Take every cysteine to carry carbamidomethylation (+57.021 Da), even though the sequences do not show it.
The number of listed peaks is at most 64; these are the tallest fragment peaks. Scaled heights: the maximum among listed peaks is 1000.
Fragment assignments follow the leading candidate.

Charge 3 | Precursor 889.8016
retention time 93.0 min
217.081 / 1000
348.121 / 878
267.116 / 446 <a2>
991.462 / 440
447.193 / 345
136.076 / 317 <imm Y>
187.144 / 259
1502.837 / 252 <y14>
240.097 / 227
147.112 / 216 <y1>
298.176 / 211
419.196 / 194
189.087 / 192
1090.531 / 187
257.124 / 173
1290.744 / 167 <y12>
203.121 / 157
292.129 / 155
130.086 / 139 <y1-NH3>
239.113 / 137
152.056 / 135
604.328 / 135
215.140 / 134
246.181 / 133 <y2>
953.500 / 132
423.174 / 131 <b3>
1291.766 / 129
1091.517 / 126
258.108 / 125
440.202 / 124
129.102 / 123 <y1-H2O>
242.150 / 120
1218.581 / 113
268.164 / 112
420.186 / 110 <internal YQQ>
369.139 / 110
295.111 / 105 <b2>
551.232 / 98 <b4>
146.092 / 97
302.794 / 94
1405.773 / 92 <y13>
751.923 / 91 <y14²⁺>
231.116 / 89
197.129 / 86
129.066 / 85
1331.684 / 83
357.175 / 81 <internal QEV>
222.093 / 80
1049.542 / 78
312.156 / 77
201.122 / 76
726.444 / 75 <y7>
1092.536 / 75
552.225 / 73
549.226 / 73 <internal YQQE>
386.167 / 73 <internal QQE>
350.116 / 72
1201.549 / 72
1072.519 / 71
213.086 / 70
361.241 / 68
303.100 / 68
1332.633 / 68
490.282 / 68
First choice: MYQQEVTITAPN[Deamidated]GLHTRPAAQLVK
Certainty: 40%
Other candidates: other (prob. 60%)

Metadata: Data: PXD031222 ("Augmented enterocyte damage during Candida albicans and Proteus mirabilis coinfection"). Species listed for the study: Candida albicans and Proteus mirabilis HI4320. Recorded for this sample: strain: HI4320; medium: KBM cell culture medium; treatment: none (unconditioned medium); time: 5 h. Protein cleavage by trypsin. The instrument used was Q Exactive HF.